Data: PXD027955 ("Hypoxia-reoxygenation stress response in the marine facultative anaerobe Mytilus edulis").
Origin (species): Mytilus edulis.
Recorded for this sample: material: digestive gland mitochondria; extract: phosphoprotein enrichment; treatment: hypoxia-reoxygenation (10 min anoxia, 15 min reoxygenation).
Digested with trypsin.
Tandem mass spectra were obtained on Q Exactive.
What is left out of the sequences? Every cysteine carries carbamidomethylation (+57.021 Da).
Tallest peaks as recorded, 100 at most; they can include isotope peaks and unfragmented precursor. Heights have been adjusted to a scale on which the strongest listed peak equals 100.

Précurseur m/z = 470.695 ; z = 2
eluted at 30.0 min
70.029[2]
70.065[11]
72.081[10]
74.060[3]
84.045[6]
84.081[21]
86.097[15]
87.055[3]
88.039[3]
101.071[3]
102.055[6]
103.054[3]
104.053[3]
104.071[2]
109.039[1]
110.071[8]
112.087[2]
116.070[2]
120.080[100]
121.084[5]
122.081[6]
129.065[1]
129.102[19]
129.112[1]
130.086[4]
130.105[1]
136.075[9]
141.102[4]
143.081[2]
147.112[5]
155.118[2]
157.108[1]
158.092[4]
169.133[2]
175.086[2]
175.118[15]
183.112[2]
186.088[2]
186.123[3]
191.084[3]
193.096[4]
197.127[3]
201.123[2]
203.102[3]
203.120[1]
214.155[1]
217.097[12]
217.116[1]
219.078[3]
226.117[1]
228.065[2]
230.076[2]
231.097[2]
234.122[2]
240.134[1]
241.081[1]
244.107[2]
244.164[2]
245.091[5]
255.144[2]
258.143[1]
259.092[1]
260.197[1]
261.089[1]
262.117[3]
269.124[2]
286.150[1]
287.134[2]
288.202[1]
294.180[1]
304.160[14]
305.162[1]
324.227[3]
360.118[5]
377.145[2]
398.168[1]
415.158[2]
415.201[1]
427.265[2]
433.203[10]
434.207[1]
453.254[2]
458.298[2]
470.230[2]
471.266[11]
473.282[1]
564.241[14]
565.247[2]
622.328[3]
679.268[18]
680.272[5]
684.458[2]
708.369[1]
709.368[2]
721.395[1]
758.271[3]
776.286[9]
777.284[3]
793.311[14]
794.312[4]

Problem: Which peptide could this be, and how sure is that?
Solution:
1) FNDMEER (99%)

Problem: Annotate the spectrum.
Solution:
120.080  imm(F)
679.268  y5+
175.118  y1+
793.311  y6+
564.241  y4+
304.160  y2+
433.203  y3+
776.286  y6-NH3+
84.045  imm(E-H2O)
102.055  imm(E)
245.091  b2-NH3+
680.272  y5+ M+1
121.084  imm(F) M+1
360.118  b3-NH3+
158.092  y1-NH3+
794.312  y6+ M+1
262.117  b2+
104.053  imm(M)
87.055  imm(N)
88.039  imm(D)
777.284  y6-NH3+ M+1
112.087  imm(R-NH3)
230.076  internal ND
377.145  b3+
565.247  y4+ M+1
287.134  y2-NH3+
231.097  internal EE-CO
244.107  b2-H2O+
234.122  a2+
305.162  y2+ M+1
434.207  y3+ M+1
259.092  internal EE
157.108  y1-H2O+
286.150  y2-H2O+
261.089  internal ME
241.081  internal EE-H2O
129.112  imm(R)